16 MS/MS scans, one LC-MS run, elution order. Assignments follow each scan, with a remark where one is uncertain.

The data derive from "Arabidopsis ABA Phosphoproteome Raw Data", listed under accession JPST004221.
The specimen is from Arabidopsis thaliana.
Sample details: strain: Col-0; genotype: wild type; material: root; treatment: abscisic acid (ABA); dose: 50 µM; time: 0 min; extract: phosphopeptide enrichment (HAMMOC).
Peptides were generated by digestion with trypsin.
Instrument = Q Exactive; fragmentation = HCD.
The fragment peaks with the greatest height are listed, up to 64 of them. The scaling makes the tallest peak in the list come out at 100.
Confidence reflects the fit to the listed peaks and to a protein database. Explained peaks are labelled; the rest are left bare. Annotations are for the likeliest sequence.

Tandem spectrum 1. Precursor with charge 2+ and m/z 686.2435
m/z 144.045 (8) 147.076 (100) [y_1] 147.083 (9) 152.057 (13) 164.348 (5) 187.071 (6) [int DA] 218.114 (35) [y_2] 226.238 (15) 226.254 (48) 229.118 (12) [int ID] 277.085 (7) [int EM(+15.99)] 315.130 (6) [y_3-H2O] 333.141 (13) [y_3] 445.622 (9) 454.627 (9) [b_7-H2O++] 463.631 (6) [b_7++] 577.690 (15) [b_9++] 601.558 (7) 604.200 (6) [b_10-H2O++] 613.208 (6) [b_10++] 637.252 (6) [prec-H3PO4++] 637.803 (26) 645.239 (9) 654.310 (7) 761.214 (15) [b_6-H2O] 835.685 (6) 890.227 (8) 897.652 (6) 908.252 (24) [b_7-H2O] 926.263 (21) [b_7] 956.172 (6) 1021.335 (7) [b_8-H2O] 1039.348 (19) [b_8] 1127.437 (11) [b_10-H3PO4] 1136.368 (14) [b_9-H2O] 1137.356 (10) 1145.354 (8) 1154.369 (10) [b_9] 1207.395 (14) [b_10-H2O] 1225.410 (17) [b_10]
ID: EHS(+79.97)DTEM(+15.99)IDAQ
Posterior probability: 75%
Close rivals: EHSDT(+79.97)EM(+15.99)IDAQ (15%)
Observed mass: 1370.472 Da

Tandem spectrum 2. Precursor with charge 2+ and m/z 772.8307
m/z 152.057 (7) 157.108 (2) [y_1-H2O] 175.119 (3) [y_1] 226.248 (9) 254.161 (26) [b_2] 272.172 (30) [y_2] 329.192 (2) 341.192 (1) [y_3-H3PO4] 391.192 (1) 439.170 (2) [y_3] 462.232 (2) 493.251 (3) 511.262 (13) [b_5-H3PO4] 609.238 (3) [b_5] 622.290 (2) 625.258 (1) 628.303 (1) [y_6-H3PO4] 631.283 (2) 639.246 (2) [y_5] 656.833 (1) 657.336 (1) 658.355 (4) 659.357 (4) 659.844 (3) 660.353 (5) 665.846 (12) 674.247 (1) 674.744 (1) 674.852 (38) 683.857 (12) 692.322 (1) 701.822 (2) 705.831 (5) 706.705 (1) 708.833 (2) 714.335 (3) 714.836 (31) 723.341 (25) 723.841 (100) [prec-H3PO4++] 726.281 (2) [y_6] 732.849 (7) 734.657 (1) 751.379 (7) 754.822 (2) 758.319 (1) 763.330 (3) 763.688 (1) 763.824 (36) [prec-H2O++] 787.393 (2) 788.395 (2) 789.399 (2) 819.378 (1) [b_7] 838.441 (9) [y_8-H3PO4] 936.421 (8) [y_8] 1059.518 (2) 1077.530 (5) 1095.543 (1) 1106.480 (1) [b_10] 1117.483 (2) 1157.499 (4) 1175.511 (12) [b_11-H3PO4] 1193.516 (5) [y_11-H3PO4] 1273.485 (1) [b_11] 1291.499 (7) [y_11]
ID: RPTSS(+79.97)PLSAES(+79.97)PR
Posterior probability: 80%
Close rivals: RPT(+79.97)SSPLSAES(+79.97)PR (10%); RPTS(+79.97)SPLSAES(+79.97)PR (5%)
Observed mass: 1543.647 Da

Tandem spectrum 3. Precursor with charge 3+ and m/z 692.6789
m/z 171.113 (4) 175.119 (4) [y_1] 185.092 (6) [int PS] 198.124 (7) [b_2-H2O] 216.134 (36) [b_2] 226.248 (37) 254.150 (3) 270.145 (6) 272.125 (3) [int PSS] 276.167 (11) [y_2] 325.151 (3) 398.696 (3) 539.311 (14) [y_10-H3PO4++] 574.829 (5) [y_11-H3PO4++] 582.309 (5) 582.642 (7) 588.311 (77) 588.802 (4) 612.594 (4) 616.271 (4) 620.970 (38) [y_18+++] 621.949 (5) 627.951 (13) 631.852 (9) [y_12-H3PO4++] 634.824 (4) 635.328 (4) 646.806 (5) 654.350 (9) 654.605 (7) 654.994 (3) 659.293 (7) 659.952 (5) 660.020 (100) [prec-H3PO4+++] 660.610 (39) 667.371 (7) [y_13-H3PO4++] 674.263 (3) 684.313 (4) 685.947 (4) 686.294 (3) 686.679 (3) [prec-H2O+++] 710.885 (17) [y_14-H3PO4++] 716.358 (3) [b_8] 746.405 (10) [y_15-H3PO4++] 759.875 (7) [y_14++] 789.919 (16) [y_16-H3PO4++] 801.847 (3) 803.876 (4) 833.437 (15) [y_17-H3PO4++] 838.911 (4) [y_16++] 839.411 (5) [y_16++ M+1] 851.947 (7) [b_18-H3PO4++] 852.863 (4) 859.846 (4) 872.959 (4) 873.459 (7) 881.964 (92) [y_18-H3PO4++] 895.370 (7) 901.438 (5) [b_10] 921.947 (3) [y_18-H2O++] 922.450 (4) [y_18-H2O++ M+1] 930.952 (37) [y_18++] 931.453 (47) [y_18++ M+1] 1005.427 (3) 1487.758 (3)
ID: SKPSSASANAPPTLRPAS(+79.97)TR
Posterior probability: 80%
Close rivals: SKPSSASANAPPT(+79.97)LRPASTR (15%)
Observed mass: 2075.015 Da

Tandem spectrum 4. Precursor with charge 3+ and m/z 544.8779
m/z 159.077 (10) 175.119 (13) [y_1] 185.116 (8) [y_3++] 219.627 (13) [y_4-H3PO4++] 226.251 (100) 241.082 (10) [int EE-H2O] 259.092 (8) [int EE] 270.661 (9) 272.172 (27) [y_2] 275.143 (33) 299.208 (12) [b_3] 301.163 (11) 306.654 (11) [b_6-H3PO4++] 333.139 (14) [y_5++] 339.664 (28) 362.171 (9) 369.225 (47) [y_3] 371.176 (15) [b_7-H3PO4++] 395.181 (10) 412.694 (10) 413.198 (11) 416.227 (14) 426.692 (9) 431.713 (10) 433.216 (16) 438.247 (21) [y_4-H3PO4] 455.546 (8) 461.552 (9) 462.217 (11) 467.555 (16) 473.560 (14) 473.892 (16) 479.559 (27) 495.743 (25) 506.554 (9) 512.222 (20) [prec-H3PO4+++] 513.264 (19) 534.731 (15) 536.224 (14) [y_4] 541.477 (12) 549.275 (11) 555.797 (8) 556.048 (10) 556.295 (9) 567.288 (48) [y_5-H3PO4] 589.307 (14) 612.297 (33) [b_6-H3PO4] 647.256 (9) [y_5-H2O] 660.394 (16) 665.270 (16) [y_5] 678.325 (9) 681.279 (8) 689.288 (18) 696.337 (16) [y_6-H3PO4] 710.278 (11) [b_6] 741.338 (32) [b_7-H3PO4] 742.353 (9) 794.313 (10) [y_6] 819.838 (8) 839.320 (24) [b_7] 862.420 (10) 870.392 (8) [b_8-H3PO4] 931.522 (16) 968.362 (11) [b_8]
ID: KGIES(+79.97)DEEES(+79.97)PPR
Posterior probability: 99%
Close rivals: none close
Mods: phosphorylation on S5 and phosphorylation on S10 | Explained intensity: 43% | Observed mass: 1631.612 Da

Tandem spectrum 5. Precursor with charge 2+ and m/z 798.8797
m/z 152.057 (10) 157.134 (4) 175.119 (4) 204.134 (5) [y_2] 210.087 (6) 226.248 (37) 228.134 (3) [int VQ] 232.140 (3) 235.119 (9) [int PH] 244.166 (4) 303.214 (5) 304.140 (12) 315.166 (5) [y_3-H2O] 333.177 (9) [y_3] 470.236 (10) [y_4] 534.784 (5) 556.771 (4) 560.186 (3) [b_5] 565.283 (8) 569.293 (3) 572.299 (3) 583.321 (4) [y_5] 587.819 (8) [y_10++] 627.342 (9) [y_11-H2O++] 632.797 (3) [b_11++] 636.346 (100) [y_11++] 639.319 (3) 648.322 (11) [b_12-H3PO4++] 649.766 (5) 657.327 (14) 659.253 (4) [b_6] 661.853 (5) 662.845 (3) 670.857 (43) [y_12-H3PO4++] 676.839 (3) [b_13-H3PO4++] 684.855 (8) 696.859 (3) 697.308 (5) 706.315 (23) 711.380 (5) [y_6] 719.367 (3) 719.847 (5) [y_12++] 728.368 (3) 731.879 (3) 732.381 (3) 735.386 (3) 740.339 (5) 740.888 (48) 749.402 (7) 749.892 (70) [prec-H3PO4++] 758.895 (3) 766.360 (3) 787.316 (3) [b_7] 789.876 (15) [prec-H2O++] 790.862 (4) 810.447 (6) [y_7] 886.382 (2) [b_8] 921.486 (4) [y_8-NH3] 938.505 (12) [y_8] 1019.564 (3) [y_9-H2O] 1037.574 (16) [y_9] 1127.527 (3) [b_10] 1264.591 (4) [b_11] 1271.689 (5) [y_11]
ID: ASS(+79.97)PHVQVQLHEGK
Posterior probability: 99%
Close rivals: none close
Mods: phosphorylation on S3 | Explained intensity: 59% | Observed mass: 1595.745 Da

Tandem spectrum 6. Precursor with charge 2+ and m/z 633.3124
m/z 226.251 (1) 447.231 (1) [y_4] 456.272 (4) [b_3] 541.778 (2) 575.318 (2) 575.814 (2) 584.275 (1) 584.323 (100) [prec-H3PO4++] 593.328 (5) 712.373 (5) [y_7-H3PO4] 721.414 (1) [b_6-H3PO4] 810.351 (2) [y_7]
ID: IWRPVS(+79.97)SQGR
Posterior probability: 60%
Close rivals: none close
Observed mass: 1264.610 Da

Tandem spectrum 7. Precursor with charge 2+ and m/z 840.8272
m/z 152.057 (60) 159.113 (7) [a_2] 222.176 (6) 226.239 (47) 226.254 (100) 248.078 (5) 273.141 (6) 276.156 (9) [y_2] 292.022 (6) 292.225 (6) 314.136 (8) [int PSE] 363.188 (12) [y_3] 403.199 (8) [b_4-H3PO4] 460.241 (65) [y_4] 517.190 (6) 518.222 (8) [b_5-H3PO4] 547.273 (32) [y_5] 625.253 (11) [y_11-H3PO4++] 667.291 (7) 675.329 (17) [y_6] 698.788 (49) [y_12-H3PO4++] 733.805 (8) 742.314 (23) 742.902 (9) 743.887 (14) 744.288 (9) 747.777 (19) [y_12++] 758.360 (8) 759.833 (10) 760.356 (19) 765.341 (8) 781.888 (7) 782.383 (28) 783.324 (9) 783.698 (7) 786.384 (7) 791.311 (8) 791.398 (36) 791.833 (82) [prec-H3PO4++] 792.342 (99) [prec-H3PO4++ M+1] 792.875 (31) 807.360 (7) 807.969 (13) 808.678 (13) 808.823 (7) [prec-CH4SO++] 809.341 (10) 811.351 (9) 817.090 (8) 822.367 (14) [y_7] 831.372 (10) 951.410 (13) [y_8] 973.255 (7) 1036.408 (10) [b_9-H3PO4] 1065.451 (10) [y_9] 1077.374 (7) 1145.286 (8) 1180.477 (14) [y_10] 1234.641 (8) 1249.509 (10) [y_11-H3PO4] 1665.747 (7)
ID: VSFS(+79.97)DNEM(+15.99)QSPSEK
Posterior probability: 99%
Close rivals: none close
Mods: phosphorylation on S4 and oxidation on M8 | Explained intensity: 46% | Observed mass: 1679.640 Da

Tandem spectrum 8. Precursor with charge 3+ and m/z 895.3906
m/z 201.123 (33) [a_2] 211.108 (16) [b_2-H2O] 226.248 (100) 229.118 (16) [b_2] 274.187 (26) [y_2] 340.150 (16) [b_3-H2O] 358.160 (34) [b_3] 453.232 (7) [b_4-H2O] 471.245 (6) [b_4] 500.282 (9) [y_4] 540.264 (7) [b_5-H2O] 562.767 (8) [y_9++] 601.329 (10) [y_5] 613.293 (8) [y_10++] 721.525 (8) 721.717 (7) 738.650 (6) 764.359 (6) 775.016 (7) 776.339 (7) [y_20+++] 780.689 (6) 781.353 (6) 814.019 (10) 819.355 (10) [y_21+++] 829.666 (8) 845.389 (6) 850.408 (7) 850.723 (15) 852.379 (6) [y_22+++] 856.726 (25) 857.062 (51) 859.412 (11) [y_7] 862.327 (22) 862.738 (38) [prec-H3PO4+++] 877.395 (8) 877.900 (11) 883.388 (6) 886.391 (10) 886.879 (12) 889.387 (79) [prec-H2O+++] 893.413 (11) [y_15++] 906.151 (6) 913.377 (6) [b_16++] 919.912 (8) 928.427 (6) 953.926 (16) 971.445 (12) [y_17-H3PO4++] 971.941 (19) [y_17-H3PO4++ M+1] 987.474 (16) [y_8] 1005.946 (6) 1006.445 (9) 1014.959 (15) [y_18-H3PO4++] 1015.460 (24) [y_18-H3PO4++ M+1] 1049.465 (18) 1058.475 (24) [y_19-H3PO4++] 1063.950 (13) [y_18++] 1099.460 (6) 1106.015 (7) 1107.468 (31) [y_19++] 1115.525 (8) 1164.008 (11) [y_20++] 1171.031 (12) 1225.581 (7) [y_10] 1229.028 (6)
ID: EVELSSSS(+79.97)SSEKETHQEETPEVR
Posterior probability: 45%
Close rivals: EVELSSS(+79.97)SSSEKETHQEETPEVR (40%)
Observed mass: 2683.150 Da

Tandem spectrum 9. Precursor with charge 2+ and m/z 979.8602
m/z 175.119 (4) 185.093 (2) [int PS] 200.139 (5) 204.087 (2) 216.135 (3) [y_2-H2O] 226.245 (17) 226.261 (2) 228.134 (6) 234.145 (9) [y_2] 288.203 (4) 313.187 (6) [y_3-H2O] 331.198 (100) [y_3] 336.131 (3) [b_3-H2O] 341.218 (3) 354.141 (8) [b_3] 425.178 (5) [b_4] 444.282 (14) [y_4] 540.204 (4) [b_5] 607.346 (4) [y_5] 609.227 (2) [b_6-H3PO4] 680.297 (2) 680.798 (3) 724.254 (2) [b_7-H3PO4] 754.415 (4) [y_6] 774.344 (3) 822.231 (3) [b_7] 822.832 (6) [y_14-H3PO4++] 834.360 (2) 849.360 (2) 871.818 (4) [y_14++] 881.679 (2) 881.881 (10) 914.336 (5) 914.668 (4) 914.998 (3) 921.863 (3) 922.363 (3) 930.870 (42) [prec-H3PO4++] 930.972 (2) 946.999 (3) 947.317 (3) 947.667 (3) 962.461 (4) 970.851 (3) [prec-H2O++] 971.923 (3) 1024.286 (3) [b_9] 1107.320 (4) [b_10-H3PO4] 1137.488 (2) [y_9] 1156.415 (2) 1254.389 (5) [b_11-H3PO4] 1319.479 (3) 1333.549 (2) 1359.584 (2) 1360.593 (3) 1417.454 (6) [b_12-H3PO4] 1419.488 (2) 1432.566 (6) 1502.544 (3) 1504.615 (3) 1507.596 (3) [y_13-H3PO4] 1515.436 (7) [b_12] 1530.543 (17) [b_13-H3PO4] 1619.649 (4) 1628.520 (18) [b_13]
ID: SEHADS(+79.97)DSDT(+79.97)FYIPSK
Posterior probability: 70%
Close rivals: SEHADS(+79.97)DS(+79.97)DTFYIPSK (25%)
Observed mass: 1957.706 Da

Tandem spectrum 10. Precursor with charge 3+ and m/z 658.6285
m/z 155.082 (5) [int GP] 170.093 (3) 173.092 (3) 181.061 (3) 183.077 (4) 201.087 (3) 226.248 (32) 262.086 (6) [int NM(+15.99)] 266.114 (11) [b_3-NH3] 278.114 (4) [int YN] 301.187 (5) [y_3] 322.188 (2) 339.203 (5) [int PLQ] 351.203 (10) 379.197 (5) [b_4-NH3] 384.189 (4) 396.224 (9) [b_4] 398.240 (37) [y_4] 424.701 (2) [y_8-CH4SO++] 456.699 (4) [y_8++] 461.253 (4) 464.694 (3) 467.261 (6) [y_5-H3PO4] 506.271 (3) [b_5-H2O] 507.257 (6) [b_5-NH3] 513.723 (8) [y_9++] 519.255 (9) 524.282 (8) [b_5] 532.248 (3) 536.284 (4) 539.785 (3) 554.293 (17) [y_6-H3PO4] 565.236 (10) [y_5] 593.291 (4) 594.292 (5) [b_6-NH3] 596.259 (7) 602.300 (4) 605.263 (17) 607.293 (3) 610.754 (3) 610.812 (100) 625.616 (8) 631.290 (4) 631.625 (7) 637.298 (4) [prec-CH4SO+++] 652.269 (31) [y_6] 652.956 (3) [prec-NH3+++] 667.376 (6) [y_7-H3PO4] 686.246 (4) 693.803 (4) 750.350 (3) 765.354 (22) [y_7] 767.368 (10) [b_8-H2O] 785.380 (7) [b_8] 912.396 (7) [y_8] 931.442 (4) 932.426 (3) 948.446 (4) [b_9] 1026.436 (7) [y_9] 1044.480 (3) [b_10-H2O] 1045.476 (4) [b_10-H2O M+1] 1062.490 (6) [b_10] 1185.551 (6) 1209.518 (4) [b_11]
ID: QGPLQSSSYNM(+15.99)LSS(+79.97)PPGK
Posterior probability: 99%
Close rivals: none close
Mods: oxidation on M11 and phosphorylation on S14 | Explained intensity: 50% | Observed mass: 1972.864 Da

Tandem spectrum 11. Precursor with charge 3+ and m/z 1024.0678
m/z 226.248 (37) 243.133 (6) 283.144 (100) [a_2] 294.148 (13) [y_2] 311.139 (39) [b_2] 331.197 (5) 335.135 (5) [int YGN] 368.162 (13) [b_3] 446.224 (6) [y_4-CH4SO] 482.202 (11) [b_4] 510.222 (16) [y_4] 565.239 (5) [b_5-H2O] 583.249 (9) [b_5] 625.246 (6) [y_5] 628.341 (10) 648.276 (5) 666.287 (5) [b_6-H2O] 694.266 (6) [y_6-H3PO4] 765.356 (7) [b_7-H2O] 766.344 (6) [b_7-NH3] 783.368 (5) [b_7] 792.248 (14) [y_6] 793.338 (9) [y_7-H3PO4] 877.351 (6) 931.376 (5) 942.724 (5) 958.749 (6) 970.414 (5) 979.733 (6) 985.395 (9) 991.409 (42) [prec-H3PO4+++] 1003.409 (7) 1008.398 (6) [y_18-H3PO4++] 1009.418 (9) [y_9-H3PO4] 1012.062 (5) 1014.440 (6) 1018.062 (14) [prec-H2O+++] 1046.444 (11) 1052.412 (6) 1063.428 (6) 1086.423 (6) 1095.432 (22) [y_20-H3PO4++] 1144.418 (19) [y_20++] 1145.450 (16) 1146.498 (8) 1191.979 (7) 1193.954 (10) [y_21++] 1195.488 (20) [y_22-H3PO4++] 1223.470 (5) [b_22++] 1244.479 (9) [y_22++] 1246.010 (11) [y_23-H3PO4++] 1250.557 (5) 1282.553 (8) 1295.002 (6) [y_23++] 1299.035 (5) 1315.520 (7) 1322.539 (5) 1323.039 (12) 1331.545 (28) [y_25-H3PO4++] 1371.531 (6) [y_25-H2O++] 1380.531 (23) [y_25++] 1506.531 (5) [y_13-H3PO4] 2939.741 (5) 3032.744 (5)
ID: FYGNTTVSSTSAHLTNS(+79.97)DSEVS(+79.97)DSEM(+15.99)K
Posterior probability: 65%
Close rivals: FYGNTTVSSTSAHLT(+79.97)NSDSEVS(+79.97)DSEM(+15.99)K (25%)
Observed mass: 3069.182 Da

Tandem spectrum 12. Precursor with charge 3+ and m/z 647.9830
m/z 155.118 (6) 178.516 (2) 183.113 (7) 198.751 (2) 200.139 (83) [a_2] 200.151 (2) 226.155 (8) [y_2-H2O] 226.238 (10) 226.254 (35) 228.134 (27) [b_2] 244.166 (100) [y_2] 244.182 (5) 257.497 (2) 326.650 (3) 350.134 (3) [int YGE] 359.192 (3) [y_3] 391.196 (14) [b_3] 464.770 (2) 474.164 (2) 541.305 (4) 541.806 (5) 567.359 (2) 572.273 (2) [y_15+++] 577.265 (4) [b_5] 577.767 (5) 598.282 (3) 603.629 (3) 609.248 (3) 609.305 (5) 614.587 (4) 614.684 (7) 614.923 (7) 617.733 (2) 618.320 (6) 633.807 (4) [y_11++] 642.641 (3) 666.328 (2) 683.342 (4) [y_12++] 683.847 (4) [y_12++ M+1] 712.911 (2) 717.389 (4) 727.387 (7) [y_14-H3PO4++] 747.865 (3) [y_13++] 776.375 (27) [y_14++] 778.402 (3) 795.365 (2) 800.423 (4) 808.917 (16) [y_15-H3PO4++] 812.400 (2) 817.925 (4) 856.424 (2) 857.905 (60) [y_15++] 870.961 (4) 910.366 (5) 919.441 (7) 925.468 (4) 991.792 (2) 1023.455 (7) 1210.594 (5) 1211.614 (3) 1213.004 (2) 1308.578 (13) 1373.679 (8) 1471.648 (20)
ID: NLYGEVIGTRT(+79.97)EAVDPK
Posterior probability: 60%
Close rivals: NLYGEVIGT(+79.97)RTEAVDPK (30%)
Observed mass: 1940.927 Da

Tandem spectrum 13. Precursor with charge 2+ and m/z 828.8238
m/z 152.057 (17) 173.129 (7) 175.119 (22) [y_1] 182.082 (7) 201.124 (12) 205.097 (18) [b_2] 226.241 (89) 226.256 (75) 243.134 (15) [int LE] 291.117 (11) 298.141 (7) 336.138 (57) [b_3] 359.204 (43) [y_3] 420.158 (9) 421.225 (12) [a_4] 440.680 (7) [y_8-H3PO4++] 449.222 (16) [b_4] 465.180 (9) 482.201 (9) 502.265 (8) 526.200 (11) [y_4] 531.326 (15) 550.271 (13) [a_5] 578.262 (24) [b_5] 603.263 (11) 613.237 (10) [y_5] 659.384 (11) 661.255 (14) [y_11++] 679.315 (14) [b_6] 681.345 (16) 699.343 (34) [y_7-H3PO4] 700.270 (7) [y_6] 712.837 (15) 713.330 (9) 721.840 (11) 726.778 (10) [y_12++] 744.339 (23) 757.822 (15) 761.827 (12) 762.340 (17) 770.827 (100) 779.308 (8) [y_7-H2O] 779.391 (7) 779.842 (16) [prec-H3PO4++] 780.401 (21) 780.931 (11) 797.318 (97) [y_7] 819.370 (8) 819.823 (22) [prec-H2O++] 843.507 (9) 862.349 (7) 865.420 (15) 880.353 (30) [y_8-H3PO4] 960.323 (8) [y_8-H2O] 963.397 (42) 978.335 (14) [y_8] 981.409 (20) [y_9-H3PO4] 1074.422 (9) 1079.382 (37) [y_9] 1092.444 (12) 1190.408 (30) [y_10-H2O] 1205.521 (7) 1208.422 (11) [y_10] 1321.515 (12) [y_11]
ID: FGMLETT(+79.97)PSSS(+79.97)PSR
Posterior probability: 95%
Close rivals: none close
Mods: phosphorylation on T7 and phosphorylation on S11 | Explained intensity: 49% | Protein match: Uncharacterized protein (At5g02090, A0A178UPJ9) | Observed mass: 1655.633 Da

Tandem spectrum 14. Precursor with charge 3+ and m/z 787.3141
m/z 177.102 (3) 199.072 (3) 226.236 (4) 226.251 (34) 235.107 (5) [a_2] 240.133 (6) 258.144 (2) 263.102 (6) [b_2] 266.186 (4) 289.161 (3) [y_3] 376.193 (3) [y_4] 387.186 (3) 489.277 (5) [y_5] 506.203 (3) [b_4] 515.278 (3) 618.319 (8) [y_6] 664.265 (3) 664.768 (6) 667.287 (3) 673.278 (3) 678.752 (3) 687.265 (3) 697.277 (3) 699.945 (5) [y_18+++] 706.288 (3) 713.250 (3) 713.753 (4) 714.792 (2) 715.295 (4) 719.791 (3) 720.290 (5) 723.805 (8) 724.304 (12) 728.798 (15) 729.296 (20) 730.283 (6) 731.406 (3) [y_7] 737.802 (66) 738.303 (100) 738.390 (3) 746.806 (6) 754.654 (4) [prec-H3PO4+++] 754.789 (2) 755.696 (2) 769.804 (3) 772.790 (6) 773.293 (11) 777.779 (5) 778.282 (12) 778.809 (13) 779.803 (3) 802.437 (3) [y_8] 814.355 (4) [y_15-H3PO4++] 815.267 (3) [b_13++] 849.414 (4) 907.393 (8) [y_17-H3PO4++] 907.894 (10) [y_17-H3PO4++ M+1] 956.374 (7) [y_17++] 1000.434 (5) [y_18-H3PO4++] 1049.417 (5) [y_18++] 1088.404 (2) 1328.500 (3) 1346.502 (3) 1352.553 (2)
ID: FDWGEDS(+79.97)M(+15.99)HNQDAIELSGGR
Posterior probability: 90%
Close rivals: none close
Mods: phosphorylation on S7 and oxidation on M8 | Explained intensity: 18% | Observed mass: 2358.920 Da

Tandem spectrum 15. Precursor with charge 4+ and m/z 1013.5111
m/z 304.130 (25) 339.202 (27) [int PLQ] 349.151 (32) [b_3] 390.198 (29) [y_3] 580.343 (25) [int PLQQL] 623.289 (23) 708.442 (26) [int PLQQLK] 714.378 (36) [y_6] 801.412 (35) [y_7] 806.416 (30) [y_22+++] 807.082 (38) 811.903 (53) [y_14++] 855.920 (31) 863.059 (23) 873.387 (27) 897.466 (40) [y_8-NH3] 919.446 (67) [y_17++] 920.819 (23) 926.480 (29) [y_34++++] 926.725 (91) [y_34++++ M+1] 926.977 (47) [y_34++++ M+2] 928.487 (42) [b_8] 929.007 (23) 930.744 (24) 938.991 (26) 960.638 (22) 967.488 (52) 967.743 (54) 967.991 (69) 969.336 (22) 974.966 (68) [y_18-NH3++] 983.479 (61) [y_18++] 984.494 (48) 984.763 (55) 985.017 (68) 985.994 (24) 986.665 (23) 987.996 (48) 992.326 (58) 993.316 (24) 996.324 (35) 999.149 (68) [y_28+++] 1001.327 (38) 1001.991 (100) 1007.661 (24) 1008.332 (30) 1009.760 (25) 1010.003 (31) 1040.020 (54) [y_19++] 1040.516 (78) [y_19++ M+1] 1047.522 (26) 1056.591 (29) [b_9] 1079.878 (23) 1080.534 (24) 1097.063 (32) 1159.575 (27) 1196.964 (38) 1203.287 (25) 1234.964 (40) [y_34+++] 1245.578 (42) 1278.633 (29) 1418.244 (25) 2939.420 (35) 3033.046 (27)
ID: ANYPLQQLKPGAVSS(+79.97)PQLLQGASPQMSQHLSPQVDQK
Posterior probability: 70%
Close rivals: ANYPLQQLKPGAVS(+79.97)SPQLLQGASPQMSQHLSPQVDQK (20%)
Observed mass: 4050.015 Da

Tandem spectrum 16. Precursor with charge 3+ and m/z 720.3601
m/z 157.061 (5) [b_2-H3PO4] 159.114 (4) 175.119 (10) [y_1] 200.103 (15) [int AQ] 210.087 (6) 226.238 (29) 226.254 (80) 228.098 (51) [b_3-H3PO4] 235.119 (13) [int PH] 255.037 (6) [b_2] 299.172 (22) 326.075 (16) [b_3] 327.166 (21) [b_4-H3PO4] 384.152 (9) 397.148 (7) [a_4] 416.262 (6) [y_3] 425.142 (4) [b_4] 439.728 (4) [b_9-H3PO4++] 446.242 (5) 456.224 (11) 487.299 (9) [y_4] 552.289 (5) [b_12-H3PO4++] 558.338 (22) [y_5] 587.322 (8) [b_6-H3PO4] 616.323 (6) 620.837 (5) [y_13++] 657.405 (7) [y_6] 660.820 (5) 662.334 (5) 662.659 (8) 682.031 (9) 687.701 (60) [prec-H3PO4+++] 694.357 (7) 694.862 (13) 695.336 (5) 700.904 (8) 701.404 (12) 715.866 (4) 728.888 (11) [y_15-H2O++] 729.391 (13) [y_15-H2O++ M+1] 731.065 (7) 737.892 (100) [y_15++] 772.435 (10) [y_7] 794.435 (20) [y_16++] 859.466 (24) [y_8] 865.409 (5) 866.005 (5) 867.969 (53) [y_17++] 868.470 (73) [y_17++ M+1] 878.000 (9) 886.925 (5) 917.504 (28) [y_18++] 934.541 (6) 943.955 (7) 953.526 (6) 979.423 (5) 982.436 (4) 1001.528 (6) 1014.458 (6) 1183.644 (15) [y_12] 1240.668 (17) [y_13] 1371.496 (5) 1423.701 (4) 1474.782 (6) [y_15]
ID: SS(+79.97)AVFIPHGPGAVSDVAAQIR
Posterior probability: 65%
Close rivals: S(+79.97)SAVFIPHGPGAVSDVAAQIR (30%)
Protein match: Hypersensitive-induced response protein 3 (HIR3, Q9SRH6) | Observed mass: 2158.058 Da